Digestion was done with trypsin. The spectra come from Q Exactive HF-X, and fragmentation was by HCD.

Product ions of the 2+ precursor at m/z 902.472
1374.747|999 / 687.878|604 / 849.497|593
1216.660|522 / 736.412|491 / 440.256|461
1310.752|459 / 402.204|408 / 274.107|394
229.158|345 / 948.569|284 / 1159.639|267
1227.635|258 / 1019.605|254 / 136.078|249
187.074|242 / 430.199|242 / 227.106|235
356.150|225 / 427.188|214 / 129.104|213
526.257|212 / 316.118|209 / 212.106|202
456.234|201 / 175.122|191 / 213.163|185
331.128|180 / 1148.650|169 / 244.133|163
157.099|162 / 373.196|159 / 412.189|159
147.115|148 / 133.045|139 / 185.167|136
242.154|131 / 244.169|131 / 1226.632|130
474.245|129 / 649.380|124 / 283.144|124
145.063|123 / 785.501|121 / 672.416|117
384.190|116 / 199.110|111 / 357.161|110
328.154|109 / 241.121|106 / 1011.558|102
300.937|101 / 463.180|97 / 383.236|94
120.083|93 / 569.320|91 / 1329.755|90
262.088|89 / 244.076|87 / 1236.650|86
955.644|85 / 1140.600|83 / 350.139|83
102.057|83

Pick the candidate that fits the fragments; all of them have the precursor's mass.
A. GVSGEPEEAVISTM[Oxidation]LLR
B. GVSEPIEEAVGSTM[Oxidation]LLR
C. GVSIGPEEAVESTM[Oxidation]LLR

GVSGEPEEAVISTM[Oxidation]LLR, option A.

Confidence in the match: 99%
Fragment annotation:
102.057	immonium E
129.104	a2
157.099	b2
175.122	y1
244.133	b3
274.107	SGE internal
283.144	b4-H2O
356.150	EPE internal
402.204	a5
412.189	b5-H2O
427.188	PEEA internal
430.199	b5
526.257	PEEAV internal
649.380	y5
672.416	y6-CH4SO
687.878	y12^2
736.412	y6
785.501	y7-CH4SO
849.497	y7
948.569	y8
1019.605	y9
1148.650	y10
1310.752	y12-CH4SO
1374.747	y12